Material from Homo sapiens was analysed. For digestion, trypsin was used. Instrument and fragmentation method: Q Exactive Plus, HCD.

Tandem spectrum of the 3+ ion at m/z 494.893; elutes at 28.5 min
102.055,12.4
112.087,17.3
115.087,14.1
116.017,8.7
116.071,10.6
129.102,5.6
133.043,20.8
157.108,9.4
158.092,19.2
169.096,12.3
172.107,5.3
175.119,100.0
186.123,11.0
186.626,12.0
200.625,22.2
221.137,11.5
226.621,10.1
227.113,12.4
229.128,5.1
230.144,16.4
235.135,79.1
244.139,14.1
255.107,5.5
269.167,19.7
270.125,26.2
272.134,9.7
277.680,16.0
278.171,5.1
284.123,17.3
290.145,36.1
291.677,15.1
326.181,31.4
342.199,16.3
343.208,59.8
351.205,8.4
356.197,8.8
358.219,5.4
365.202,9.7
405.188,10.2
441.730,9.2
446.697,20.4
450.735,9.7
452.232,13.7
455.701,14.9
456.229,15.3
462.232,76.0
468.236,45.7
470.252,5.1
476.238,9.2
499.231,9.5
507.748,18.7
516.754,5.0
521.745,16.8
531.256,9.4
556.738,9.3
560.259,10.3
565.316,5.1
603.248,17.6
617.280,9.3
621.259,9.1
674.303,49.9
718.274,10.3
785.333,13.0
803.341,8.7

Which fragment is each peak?
| m/z | ion |
|---|---|
| 175.119 | y1 +R |
| 343.208 | y3 +PA |
| 172.107 | y3^2+ |
| 560.259 | y5 +GC(cam) |
| 617.280 | y6 +G |
| 674.303 | y7 +G |
| 803.341 | y8 +E |
| 244.139 | b2 +SR |
| 200.625 | b3^2+ +R |
| 284.123 | b4^2+ +S(ph) |
| 405.188 | b6^2+ +LE |
| 157.108 | y1-H2O |
| 158.092 | y1-NH3 |
| 229.128 | y2-NH3 |
| 326.181 | y3-NH3 |
| 785.333 | y8-H2O |
| 227.113 | b2-NH3 |
| 235.135 | b4-H3PO4^2+ |
| 291.677 | b5-H3PO4^2+ |
| 356.197 | b6-H3PO4^2+ |
| 441.730 | b9-H3PO4^2+ |
| 521.745 | b10-H3PO4^2+ |
| 462.232 | precursor-H3PO4^3+ |
| 169.096 | int. PA |
| 102.055 | Imm-E |
| 112.087 | Imm-R-NH3 |
| 133.043 | Imm-C(cam) |

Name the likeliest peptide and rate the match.
SRRS(ph)LEGGGC(cam)PAR
Match confidence: secure

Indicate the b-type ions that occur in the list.
b2, b3, b4 and b6.

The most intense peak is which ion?
The peak at m/z 175.119 is assigned to y1, which represents the last residue (R), charge 1+.